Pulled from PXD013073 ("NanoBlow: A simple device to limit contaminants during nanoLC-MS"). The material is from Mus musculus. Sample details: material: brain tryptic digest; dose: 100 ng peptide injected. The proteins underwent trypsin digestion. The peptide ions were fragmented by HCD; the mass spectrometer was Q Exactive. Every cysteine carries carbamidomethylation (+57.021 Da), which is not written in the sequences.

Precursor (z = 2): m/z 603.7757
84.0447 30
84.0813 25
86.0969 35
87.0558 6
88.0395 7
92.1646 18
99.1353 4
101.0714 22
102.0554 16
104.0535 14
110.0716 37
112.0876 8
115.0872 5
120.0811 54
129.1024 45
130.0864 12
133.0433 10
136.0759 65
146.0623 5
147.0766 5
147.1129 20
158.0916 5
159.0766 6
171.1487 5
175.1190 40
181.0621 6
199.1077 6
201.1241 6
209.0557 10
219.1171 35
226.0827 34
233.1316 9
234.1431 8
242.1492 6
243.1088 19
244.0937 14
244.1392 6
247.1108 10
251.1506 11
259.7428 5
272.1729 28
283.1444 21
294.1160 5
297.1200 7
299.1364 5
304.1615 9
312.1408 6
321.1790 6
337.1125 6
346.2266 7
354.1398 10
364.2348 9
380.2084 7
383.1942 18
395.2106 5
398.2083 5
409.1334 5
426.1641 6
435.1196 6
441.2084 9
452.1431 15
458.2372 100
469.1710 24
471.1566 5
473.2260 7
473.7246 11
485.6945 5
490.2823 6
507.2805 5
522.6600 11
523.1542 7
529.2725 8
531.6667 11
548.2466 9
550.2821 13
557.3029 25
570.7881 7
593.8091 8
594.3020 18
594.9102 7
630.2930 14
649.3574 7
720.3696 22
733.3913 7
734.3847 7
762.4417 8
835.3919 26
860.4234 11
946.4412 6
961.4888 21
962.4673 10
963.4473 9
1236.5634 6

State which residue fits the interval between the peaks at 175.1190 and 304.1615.
Between the peaks lies a gap of 129.0425, matching glutamate (E), for which the residue mass is 129.0426.

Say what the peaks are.
175.1190	y1
304.1615	y2
458.2372	y4
557.3029	y5
720.3696	y6
835.3919	y7
963.4473	y8
244.0937	b2
158.0916	y1-NH3
441.2084	y4-NH3
946.4412	y8-NH3
473.2260	y8-H2O++
473.7246	y8-NH3++
226.0827	b2-H2O
354.1398	b3-H2O
469.1710	b4-H2O
102.0554	a1
383.1942	internal VPGE
84.0447	immonium E-H2O
87.0558	immonium N
88.0395	immonium D
101.0714	immonium Q
112.0876	immonium R-NH3
136.0759	immonium Y

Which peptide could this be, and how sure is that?
ENQDYVPGER - 99%

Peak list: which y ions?
y1, y2, y4, y5, y6, y7 and y8.